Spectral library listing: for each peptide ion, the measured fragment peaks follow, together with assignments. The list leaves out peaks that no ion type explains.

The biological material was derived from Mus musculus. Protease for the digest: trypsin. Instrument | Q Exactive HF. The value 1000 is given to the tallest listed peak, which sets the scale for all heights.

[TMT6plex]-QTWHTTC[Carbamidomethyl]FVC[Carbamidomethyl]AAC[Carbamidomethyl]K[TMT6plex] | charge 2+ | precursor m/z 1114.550
110.07;158 = immonium H,
120.08;21 = immonium F,
133.04;34 = immonium C(cam),
159.09;10 = immonium W,
221.10;26 = int(HT-H2O),
230.17;1000 = intact tag,
239.11;67 = int(HT),
262.09;18 = int(TC[Carbamidomethyl]),
280.11;21 = int(C[Carbamidomethyl]F-CO),
303.11;23 = int(C[Carbamidomethyl]AA),
308.11;11 = int(C[Carbamidomethyl]F),
324.15;54 = int(WH),
330.23;223 = a1,
358.23;497 = b1,
376.28;273 = y1,
407.18;29 = int(C[Carbamidomethyl]FV),
409.16;20 = int(TC[Carbamidomethyl]F),
425.19;54 = int(TWH),
431.28;138 = a2,
441.27;98 = b2-H2O,
459.28;548 = b2,
536.31;284 = y2,
563.77;20 = b7-H2O^2,
572.77;17 = b7^2,
607.34;208 = y3,
617.36;240 = a3,
627.35;68 = b3-H2O,
645.36;289 = b3,
646.31;10 = b8^2,
678.38;142 = y4,
754.42;163 = a4,
782.42;214 = b4,
838.41;239 = y5,
855.47;36 = a5,
865.46;40 = b5-H2O,
883.46;76 = b5,
937.48;94 = y6,
984.52;38 = b6,
1084.55;67 = y7,
1144.54;29 = b7,
1244.58;61 = y8,
1263.61;38 = a8,
1291.61;31 = b8,
1345.63;58 = y9,
1390.67;24 = b9,
1446.68;58 = y10,
1583.73;35 = y11
Estimated confidence: 99%